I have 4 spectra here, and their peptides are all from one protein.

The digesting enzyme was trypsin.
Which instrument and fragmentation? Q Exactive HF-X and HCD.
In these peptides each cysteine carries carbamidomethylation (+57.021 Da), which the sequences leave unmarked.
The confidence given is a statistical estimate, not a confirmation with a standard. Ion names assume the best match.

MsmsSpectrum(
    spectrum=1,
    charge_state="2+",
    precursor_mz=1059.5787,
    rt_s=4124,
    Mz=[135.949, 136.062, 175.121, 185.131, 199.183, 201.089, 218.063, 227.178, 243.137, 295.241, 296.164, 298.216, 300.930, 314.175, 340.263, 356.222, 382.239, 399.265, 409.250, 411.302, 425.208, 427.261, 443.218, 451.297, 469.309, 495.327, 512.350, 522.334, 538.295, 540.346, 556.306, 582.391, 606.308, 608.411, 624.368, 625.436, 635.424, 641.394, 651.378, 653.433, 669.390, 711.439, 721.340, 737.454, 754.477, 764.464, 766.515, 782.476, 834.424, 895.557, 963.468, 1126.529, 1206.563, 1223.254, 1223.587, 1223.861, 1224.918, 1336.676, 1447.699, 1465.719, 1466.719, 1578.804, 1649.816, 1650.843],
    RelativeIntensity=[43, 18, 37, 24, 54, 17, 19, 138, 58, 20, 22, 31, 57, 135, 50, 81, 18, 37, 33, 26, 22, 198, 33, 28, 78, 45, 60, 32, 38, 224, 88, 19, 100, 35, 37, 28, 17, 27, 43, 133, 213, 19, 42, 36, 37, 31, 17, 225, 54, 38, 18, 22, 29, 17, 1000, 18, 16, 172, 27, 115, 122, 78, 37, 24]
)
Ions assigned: 1223.587 y10; 782.476 b7; 540.346 b5; 427.261 int. LLEA; 1336.676 y11; 227.178 b2; 314.175 int. LEA; 653.433 b6; 1466.719 y12 isotope; 1465.719 y12; 606.308 y5; 356.222 int. LLE; 469.309 b4; 1578.804 y13; 512.350 a5; 243.137 int. LE; 834.424 y7; 199.183 a2; 340.263 b3; 721.340 y6; 895.557 b8; 175.121 y1; 754.477 a7; 443.218 int. EALE; 522.334 b5-H2O; 764.464 b7-H2O; 1206.563 y10-NH3; 451.297 b4-H2O; 625.436 a6; 1447.699 y12-H2O; 185.131 int. AL; 1126.529 y9; 296.164 int. LEA-H2O; 963.468 y8; 201.089 int. EA; 635.424 b6-H2O
Likeliest peptide: LLLEALEIPYEIDSNMVR, almost certain, 99%

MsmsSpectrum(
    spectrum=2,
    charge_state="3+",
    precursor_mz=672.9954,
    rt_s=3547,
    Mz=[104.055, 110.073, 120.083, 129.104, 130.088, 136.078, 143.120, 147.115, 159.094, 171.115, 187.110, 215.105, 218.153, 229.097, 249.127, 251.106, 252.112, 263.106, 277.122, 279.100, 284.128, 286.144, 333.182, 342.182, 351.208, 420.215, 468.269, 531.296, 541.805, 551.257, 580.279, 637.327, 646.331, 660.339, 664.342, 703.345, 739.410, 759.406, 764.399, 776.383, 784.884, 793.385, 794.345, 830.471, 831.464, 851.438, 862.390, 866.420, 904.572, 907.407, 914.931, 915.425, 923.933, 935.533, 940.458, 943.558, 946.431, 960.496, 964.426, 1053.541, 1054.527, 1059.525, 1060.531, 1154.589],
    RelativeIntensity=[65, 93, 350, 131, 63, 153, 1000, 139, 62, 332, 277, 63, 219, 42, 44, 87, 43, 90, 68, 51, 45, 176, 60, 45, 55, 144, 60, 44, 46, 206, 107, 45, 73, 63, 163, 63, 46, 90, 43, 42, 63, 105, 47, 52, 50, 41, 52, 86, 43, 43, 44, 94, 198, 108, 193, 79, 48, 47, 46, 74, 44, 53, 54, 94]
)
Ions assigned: 143.120 a2; 120.083 imm(F); 171.115 b2; 218.153 y2; 551.257 y5; 923.933 y15(2+); 940.458 y8; 286.144 b3; 664.342 y6; 136.078 imm(Y); 420.215 y4; 147.115 y1; 129.104 y1-H2O; 793.385 y7; 915.425 y15-NH3(2+); 1154.589 y10; 110.073 imm(H); 251.106 int. DY-CO; 866.420 y14(2+); 1053.541 y9; 646.331 y11(2+); 277.122 int. FE; 104.055 imm(M); 703.345 y12(2+); 130.088 y1-NH3; 784.884 y13(2+); 333.182 y3; 279.100 int. DY; 964.426 b8; 637.327 y11-H2O(2+); 249.127 int. FE-CO; 914.931 y15-H2O(2+); 252.112 int. NH
Likeliest peptide: GLDYYNHTIFEIMSDAK, almost certain, 99%

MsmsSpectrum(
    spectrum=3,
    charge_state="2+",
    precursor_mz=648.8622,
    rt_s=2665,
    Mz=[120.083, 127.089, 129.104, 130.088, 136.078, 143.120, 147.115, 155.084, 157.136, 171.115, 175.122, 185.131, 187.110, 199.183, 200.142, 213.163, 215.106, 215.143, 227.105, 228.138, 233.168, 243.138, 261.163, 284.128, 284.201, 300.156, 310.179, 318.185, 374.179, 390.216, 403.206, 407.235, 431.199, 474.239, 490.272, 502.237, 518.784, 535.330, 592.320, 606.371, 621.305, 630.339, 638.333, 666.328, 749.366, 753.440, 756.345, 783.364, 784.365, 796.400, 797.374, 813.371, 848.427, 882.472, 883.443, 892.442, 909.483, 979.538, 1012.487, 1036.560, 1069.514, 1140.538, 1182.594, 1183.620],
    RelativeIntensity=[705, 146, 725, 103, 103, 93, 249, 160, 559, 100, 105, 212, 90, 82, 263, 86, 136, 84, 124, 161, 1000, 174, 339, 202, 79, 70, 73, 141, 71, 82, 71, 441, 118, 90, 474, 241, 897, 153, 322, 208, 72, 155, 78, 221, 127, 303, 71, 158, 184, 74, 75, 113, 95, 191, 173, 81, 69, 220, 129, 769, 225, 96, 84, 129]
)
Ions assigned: 233.168 a2; 518.784 y9(2+); 1036.560 y9; 129.104 y1-H2O; 120.083 imm(F); 490.272 y8(2+); 407.235 y3; 261.163 b2; 592.320 y10(2+); 753.440 y6; 200.142 int. AK; 147.115 y1; 979.538 y8; 606.371 y5; 284.128 int. GPE; 155.084 int. GP; 535.330 y4; 127.089 int. GP-CO; 318.185 b3; 1183.620 y10; 227.105 int. PE; 431.199 int. FGPE; 130.088 y1-NH3; 136.078 imm(Y); 310.179 y2; 374.179 int. PEF
Likeliest peptide: LFGPEFAKPYK, almost certain, 99%

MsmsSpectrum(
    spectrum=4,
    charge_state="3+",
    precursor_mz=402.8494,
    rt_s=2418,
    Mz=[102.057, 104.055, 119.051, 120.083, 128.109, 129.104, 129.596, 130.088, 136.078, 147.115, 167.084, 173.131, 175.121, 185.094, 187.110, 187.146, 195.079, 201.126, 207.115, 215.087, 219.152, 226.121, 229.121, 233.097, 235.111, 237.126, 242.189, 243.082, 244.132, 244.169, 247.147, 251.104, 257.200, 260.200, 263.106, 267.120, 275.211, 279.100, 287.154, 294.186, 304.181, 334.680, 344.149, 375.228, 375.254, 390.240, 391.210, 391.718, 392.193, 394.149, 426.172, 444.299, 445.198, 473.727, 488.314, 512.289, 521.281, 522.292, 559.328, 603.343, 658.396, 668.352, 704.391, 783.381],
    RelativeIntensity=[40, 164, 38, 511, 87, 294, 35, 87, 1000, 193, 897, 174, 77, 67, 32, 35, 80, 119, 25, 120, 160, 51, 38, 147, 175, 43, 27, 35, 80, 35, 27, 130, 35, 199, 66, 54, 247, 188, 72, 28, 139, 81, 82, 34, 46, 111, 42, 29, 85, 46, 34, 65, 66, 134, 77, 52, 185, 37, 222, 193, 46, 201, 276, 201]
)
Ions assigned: 136.078 imm(Y); 120.083 imm(F); 129.104 y1-H2O; 275.211 y2; 783.381 y6; 668.352 y5; 147.115 y1; 279.100 int. YD; 521.281 y4; 235.111 int. DF-CO; 104.055 imm(M); 233.097 a2; 473.727 y7(2+); 251.104 int. YD-CO; 390.240 y3; 130.088 y1-NH3; 392.193 y6(2+); 334.680 y5(2+); 244.132 int. DK; 263.106 int. DF; 394.149 int. DFM; 102.057 a1; 243.082 b2-H2O; 257.200 y2-H2O; 129.596 y2-NH3(2+); 426.172 int. YDF; 187.110 y3-NH3(2+)
Likeliest peptide: EMYDFMDKK, almost certain, 99%

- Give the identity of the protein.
  Histidine--tRNA ligase (hisS, A0AAW8RCM8, Carnobacterium divergens).

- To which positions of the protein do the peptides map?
  EMYDFMDKK (64-72), LFGPEFAKPYK (95-105), LLLEALEIPYEIDSNMVR (242-259), GLDYYNHTIFEIMSDAK (260-276).

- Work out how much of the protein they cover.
  55 of the 440 residues, or 12%.